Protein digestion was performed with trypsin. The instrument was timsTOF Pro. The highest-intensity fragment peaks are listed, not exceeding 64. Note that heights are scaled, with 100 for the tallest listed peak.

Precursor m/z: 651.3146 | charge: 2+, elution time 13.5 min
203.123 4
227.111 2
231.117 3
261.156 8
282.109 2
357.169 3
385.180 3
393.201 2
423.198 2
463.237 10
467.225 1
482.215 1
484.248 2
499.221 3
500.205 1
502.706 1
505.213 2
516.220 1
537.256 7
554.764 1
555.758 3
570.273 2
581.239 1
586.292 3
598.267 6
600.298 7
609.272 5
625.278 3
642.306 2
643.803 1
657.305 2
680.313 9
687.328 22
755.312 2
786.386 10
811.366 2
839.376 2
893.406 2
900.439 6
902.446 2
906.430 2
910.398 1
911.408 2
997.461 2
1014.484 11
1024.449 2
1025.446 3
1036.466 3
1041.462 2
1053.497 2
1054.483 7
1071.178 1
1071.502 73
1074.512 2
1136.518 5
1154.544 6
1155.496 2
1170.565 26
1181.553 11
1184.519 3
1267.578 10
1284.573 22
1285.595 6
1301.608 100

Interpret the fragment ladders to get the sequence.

In neutral form, the 2+ precursor at m/z 651.3146 has a mass of 1300.615 Da.

y ions in order from the C-terminus, measured from water plus a proton (19.018):
y2 261.156: +242.138 = a mass that would fit E + L/I, or K + N
y4 463.237: +202.081 = a mass that would fit A + M, or T + T
y5 600.298: +137.061 = H
y6 687.328: +87.030 = S
y7 786.386: +99.058 = V
y8 900.439: +114.053 = N
y9 1014.484: +114.045 = N
y10 1071.502: +57.018 = G
y11 1170.565: +99.063 = V
Delta mass, final y ion to intact peptide (MH+): 131.06 = M

We read the b series from the N-terminus, starting from a proton (1.007):
b2 231.117: +230.110 = a mass that would fit E + T, or M + V
b? 516.220: +285.103 = an open gap
b? 839.376: +323.156 = a mass that would fit H + W
b? 1041.462: +202.086 = a mass that would fit A + M, or T + T
b? 1155.496: +114.034 = N
Delta (MH+ - H2O - last b): 128.12 = K

So far the sequence reads MVGNNVSH[202.086 Da]NK, with masses in place of the unread parts.

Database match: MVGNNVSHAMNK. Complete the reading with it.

- AM: calculated 202.078, observed 202.086
Total: 1300.602 Da calculated, 1300.615 Da from the precursor.

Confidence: 99%
Assigned peaks:
1301.608	parent
1071.502	y10
1170.565	y11
687.328	y6
1014.484	y9
463.237	y4
786.386	y7
261.156	y2
1054.483	y10-NH3
600.298	y5
598.267	b6-NH3
900.439	y8
203.123	a2
499.221	y9-NH3^2
385.180	y7-NH3^2
231.117	b2
1025.446	b10-NH3 iso1
893.406	b9-NH3
1053.497	y10-H2O
1155.496	b11
1024.449	b10-NH3
1041.462	b10
839.376	b8
997.461	y9-NH3
642.306	parent-H2O^2
516.220	b5